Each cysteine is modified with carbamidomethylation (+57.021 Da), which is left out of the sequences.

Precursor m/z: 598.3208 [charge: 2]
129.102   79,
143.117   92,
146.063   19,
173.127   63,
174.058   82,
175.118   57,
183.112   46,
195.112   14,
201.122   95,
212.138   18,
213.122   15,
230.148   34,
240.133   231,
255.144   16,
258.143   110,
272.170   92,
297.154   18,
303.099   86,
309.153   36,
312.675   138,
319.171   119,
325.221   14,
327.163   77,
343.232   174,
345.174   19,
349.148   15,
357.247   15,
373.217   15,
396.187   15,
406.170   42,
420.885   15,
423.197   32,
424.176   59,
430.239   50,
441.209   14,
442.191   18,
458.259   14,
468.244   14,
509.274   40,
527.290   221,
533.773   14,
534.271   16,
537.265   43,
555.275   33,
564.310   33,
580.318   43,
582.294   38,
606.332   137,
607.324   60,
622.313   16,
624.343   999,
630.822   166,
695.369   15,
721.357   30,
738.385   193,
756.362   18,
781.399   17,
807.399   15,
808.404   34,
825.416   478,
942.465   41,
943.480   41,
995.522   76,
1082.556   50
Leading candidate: ISGISNPPGTPR
Certainty: 0.99
PTMs: none
Chemical formula: C51H86N16O17
Precursor error: -7.2 ppm
Intensity explained: 67%
Bonds covered: 11 of 11
Source protein: Single-stranded DNA-binding protein 3 (SSBP3, Q9BWW4)
Location: 351-362
Protein's organism: Homo sapiens
Measured neutral mass: 1194.627 Da
Order not shown by the fragments: none
Peak labels: 173.127 (a2), 175.118 (y1), 183.112 (b2-H2O), 195.112 (PP internal), 201.122 (b2), 230.148 (a3), 240.133 (b3-H2O), 255.144 (y2-NH3), 258.143 (b3), 272.170 (y2), 309.153 (NPP internal), 312.675 (y6++), 345.174 (SGIS internal), 373.217 (y3), 396.187 (SNPP internal), 430.239 (y4), 458.259 (b5), 527.290 (y5), 555.275 (b6-NH3), 606.332 (y6-H2O), 624.343 (y6), 721.357 (y7-NH3), 738.385 (y7), 807.399 (y8-H2O), 825.416 (y8), 995.522 (y10), 1082.556 (y11)

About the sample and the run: The sample was taken from Homo sapiens. Dissociation method: HCD.